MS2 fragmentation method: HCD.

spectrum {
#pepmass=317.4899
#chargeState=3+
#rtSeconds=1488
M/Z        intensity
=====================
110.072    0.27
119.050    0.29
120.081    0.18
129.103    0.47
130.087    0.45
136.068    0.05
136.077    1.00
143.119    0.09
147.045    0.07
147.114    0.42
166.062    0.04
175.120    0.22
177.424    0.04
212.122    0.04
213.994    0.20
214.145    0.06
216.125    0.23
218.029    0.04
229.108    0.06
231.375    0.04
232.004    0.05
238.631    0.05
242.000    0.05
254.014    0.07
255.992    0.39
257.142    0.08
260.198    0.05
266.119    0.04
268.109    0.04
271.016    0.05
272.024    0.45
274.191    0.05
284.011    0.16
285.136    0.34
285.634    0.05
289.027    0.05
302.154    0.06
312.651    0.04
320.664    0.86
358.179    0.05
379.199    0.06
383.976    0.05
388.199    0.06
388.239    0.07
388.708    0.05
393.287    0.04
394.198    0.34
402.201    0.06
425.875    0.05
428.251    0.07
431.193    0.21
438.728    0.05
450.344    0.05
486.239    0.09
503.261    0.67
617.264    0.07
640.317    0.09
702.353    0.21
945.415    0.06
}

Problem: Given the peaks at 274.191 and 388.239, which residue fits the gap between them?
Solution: Delta = 114.048; match: asparagine (N) (residue mass 114.043).

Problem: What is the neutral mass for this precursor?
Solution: 949.448 Da [(m/z − 1.00728) × 3].

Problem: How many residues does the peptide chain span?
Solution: Length: 7 residues.

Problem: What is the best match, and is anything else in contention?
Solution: YFHDNVR - near certain

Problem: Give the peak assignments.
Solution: 110.07 (imm H) | 120.08 (imm F) | 136.08 (imm Y) | 175.12 (y1) | 274.19 (y2) | 320.66 (y5^2+) | 388.24 (y3) | 394.20 (y6^2+) | 486.24 (y4-NH3) | 503.26 (y4) | 640.32 (y5)